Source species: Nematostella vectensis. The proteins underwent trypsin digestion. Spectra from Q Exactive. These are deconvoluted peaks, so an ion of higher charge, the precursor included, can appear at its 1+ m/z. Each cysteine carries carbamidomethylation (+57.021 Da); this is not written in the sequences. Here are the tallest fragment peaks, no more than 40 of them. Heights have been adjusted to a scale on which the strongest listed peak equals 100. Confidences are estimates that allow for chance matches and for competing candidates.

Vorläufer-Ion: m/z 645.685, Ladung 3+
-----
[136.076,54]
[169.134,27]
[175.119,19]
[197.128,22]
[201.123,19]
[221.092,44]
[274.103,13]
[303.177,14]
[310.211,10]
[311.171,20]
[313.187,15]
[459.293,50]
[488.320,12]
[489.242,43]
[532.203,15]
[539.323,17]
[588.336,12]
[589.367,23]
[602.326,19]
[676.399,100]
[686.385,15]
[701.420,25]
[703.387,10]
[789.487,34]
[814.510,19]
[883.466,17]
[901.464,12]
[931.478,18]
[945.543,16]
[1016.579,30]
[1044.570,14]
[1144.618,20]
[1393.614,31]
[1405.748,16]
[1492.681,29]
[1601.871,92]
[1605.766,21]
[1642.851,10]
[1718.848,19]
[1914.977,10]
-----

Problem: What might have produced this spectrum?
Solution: YGLPVNFQAMLLEPSKK (secure, 99%)

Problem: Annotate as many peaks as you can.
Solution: 1601.871 (y14), 136.076 (imm(Y)), 459.293 (y4), 221.092 (b2), 489.242 (VNFQ internal), 1016.579 (y9), 169.134 (PV-CO internal), 701.420 (y6), 197.128 (PV internal), 311.171 (PVN internal), 814.510 (y7), 945.543 (y8), 1405.748 (y12), 313.187 (PSK internal), 901.464 (b8-H2O), 588.336 (y5), 310.211 (LPV internal)

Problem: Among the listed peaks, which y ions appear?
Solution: y4, y5, y6, y7, y8, y9, y12 and y14.

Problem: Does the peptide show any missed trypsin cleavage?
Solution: The number of missed sites is 1: after K16.